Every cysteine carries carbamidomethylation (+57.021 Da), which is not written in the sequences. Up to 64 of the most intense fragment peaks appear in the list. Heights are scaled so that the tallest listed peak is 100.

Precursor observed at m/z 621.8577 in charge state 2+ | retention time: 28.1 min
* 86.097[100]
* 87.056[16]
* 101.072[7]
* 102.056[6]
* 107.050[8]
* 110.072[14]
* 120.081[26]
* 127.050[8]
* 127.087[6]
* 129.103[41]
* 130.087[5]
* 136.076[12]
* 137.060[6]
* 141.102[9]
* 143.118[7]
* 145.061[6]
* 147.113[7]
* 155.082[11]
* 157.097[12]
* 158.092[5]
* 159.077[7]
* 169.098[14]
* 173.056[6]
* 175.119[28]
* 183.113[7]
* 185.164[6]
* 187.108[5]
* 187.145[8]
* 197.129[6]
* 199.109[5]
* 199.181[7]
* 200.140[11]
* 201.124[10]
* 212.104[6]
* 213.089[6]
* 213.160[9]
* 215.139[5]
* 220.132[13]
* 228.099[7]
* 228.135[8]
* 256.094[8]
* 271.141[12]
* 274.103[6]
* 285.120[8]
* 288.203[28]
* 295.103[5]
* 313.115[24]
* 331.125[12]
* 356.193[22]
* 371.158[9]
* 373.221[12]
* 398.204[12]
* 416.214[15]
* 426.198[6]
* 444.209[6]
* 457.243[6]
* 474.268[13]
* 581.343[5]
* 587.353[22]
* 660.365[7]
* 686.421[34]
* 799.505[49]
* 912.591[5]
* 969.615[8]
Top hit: N(+0.98)GTGIIVITPTR [very strong, 98%]
Modified residues: deamidation on N1
Calculated monoisotopic mass: 1241.6980 Da
Intensity explained: 54%
Bonds covered: 9 of 11
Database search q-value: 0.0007
Protein: ATP-dependent RNA helicase HAS1 (HAS1, Q03532)
Protein positions: 113-124
Species: Saccharomyces cerevisiae
Assigned peaks: 86.097 is imm(L/I); 145.061 is a2; 158.092 is y1-NH3; 159.077 is int. GT; 173.056 is b2; 175.119 is y1; 185.164 is int. IV-CO; 187.145 is int. IT-CO; 197.129 is int. IT-H2O; 199.109 is int. TP; 213.160 is int. IV; 215.139 is int. IT; 256.094 is b3-H2O; 274.103 is b3; 313.115 is b4-H2O; 331.125 is b4; 356.193 is y3-NH3; 373.221 is y3; 416.214 is a5; 426.198 is b5-H2O; 444.209 is b5; 457.243 is y4-NH3; 474.268 is y4; 587.353 is y5; 686.421 is y6; 799.505 is y7; 912.591 is y8; 969.615 is y9

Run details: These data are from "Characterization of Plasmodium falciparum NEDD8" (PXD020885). In terms of species, the sample is from Saccharomyces cerevisiae. The study asks whether Plasmodium falciparum NEDD8 is a functional NEDD8 that conjugates to cullins. HA-tagged PfNEDD8 or yeast Rub1 was expressed in a Saccharomyces cerevisiae rub1 deletion strain, and anti-HA immunoprecipitates were analysed by mass spectrometry in three independent experiments. Immunoprecipitates from the wild type strain served as the negative control. The sample: strain: BY4741; material: anti-HA immunoprecipitate of cell lysate; genotype: rub1 deletion expressing HA-tagged P. falciparum NEDD8; treatment: anti-HA immunoprecipitation; medium: YPD; extract: in-gel tryptic digest. Digestion was done with trypsin. The instrument was Q Exactive HF, and the fragmentation method was HCD.